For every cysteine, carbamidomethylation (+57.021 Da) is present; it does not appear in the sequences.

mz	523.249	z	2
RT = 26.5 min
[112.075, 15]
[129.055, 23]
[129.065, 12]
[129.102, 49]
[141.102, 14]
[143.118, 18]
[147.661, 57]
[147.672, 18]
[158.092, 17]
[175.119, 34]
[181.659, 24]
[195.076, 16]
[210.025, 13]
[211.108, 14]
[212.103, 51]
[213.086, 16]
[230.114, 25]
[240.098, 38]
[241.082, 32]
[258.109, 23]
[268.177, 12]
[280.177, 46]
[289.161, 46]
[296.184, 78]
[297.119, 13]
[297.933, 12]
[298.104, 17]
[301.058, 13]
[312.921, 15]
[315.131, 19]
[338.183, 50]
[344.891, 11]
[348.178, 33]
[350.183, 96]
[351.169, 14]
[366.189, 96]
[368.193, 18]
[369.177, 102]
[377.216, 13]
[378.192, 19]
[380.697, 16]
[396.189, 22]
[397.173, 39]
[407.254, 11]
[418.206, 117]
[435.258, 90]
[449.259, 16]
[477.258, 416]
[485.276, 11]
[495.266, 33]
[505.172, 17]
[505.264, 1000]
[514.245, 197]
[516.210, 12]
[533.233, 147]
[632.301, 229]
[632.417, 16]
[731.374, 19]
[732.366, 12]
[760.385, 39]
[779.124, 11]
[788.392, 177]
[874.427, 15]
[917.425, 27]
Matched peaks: 158.092 y1-NH3, 175.119 y1, 230.114 a2, 240.098 b2-H2O, 241.082 b2-NH3, 258.109 b2, 289.161 y3, 297.119 b3-H2O, 298.104 b3-NH3, 315.131 b3, 366.189 y7++, 396.189 b4-H2O, 397.173 b4-NH3, 418.206 y4, 514.245 prec-H2O++, 516.210 y5-NH3, 533.233 y5, 632.301 y6, 731.374 y7, 788.392 y8, 917.425 y9
Shortlist:
  QEGVVDEGGR, probability 0.99
Theoretical neutral mass: 1044.4836 Da
Bonds covered: 8 of 9
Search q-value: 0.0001
From protein: Homoserine dehydrogenase (hom, P9WPX1)
Taxon: Mycobacterium tuberculosis
Residues the ladder does not order: none

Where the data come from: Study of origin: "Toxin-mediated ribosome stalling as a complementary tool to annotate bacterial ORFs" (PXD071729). Material from Mycobacterium tuberculosis H37Rv was analysed. Digested with trypsin. Measurements were performed with Orbitrap Eclipse as the instrument.